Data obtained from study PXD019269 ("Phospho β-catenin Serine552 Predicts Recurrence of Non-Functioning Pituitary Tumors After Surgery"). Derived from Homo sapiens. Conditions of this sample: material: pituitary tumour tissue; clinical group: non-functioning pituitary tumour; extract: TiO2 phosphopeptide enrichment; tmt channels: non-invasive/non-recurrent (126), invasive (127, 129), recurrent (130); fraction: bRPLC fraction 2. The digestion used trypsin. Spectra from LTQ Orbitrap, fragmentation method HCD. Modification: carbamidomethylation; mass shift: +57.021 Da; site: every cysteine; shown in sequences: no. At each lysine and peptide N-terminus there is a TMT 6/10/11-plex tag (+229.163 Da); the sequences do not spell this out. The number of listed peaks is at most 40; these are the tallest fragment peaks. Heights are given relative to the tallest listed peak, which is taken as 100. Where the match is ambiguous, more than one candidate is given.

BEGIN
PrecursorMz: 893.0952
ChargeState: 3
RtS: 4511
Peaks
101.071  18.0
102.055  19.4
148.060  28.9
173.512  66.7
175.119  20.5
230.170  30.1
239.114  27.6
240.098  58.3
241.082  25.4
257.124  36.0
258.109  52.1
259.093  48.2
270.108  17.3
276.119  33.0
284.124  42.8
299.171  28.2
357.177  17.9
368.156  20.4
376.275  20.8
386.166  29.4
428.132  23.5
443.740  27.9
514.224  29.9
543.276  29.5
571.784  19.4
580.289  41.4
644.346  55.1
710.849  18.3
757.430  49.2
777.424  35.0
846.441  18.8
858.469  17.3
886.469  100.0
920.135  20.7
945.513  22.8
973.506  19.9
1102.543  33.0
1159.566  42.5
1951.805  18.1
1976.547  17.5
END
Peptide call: VAEDLESEGLM(ox)AEEVQAVQQQE
Estimated confidence: good, 90%
PTMs: oxidation on M11
Chemical formula: C108[13C]4H182N27[15N]O45S
Taxon: Homo sapiens
Observed mass: 2676.264 Da
Residues the ladder does not order: V1-D4, L10-Q20
Explained peaks:
  101.071 Imm-Q
  102.055 Imm-E
  148.060 y1+
  230.170 tag ion
  257.124 int(QQ)
  258.109 y2-H2O+
  259.093 y2-NH3+
  276.119 y2+
  299.171 int(VQA)
  357.177 int(EVQ)
  386.166 y3-H2O+
  514.224 y4-H2O+
  644.346 b4+
  757.430 b5+
  886.469 b6+
  945.513 a7+
  973.506 b7+
  1102.543 b8+
  1159.566 b9+